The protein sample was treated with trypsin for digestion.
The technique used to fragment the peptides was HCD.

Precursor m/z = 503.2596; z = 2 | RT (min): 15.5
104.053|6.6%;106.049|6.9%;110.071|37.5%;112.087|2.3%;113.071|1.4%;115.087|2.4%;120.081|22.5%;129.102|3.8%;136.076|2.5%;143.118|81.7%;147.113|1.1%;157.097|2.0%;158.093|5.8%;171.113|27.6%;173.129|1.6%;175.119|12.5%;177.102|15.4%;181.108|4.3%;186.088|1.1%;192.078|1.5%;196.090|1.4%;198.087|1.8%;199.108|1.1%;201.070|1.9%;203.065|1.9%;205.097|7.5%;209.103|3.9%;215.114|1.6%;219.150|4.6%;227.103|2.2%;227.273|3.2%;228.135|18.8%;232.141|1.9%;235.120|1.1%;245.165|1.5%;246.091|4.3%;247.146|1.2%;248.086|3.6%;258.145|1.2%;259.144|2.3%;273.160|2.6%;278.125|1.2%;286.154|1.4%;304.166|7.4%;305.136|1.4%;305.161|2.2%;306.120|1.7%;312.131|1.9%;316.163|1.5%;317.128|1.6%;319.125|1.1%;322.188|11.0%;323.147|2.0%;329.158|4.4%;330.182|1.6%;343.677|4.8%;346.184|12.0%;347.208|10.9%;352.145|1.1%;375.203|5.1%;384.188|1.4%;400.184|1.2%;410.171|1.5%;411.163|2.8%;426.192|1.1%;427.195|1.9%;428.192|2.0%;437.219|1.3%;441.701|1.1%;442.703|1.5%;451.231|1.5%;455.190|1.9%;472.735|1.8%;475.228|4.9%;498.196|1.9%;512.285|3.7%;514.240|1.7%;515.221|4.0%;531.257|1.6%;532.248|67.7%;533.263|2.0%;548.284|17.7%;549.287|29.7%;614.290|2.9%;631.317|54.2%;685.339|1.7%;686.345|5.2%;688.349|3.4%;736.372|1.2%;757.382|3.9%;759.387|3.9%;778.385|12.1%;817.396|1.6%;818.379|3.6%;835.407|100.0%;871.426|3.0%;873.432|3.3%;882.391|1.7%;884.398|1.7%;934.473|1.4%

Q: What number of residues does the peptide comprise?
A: 10 residues long.

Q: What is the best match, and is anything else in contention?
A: AVGFVGENGR (0.99)

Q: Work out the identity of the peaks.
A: y8 835.407, a2 143.118, y5 532.248, y6 631.317, b2 171.113, imm F 120.081, b3 228.135, internal GF-CO 177.102, y1 175.119, y7 778.385, y3 346.184, a4 347.208, internal GF 205.097, internal VGF 304.166, y1-NH3 158.093, b4 375.203, y4 475.228, internal FV-CO 219.150, y3-NH3 329.158, y5-NH3 515.221, internal VG-CO 129.102, y8-NH3 818.379, y6-NH3 614.290, imm R-NH3 112.087, internal VG 157.097, y2 232.141, y5-H2O 514.240, y2-NH3 215.114, y8-H2O 817.396, y6++ 316.163, y9 934.473, internal VGEN 400.184, internal FV 247.146